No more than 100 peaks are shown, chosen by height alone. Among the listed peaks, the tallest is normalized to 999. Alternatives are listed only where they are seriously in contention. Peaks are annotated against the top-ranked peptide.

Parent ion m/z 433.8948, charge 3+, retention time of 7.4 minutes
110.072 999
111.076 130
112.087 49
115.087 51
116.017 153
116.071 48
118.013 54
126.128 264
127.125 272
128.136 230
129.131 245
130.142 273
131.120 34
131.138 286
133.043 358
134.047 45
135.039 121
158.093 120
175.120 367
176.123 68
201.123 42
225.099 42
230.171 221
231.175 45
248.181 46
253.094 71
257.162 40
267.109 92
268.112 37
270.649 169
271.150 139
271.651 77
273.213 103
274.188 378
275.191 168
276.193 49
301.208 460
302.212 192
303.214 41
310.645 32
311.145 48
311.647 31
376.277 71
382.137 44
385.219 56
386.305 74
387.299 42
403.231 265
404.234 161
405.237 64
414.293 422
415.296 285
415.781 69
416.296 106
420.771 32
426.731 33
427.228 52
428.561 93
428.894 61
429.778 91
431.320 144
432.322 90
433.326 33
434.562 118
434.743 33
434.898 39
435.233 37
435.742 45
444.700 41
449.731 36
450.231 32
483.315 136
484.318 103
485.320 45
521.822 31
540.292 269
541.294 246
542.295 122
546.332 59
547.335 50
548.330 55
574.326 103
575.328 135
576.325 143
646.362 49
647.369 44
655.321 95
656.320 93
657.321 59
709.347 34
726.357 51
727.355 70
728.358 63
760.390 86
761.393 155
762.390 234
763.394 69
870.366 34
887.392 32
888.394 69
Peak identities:
175.120: y_1
274.188: y_2
403.231: y_3
540.292: y_4
270.649: y_4^2+
655.321: y_5
726.357: y_6
301.208: b_1
414.293: b_2
574.326: b_3
760.390: b_5
158.093: y_1-17
257.162: y_2-17
385.219: y_3-18
273.213: a_1
546.332: a_3
225.099: internal DH-28
253.094: internal DH
267.109: internal HE
382.137: internal DHE
110.072: imm(H)
112.087: imm(R-17)
133.043: imm(C(cam))
230.171: whole tag
126.128: reporter
127.125: reporter
128.136: reporter
129.131: reporter
130.142: reporter
131.138: reporter
111.076: imm(H) isotope
134.047: imm(C(cam)) isotope
176.123: y_1 isotope
231.175: whole tag isotope
268.112: internal HE isotope
275.191: y_2 isotope
276.193: y_2 2nd isotope
302.212: b_1 isotope
303.214: b_1 2nd isotope
Peptide call: (tmt)-ALC(cam)ADHEVR (confidence 0.90)
Modified residues: a TMT 6/10/11-plex tag on the N-terminus and carbamidomethylation on C3 | Elemental formula: C51[13C]4H91N16[15N]O17S | Calculated monoisotopic mass: 1298.6604 Da | Intensity explained: 60% | Backbone bonds with an ion: 8 of 8 | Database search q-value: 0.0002 | Measured neutral mass: 1298.663 Da

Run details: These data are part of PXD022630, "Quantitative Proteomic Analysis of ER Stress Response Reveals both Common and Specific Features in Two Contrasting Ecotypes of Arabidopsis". Source species: Arabidopsis thaliana. Sample details: material: whole seedlings. Protein cleavage by trypsin. Peptides were fragmented with HCD and the spectra were recorded on Q Exactive.